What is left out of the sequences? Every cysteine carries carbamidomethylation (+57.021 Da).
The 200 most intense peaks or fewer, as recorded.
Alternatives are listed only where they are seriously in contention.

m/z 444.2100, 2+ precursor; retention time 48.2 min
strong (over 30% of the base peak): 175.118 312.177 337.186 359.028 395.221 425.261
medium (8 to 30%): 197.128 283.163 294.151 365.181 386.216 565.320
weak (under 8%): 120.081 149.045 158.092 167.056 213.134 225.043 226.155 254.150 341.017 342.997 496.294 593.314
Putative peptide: (-17.03)-QLS(+79.97)ALHR
ID confidence: 99%
PTMs: cyclisation to pyroglutamate on the N-terminus and phosphorylation on S3
Elemental formula: C35H59N12O13P
Theoretical neutral mass: 886.4062 Da
Precursor mass error: -0.9 ppm
Matched intensity: 62%
Protein: Large ribosomal subunit protein eL15 (RPL15, P61313)
Protein positions: 32-38
Species: Homo sapiens
Neutral mass: 886.405 Da
Stretches of unproven order: Q1-S3
Fragment matches: y1-NH3 = 158.092 | y1 = 175.118 | a2 = 197.128 | y5-H3PO4²⁺ = 283.163 | y2 = 312.177 | b4-H3PO4 = 365.181 | precursor-H3PO4²⁺ = 395.221 | y3 = 425.261 | y4 = 496.294 | y5-H3PO4 = 565.320

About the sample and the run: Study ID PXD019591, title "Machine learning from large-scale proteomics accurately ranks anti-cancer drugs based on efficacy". The biological source of the sample is Homo sapiens. Sample conditions: material: cancer cell line. The digestion used trypsin. MS/MS acquired on Q Exactive Plus.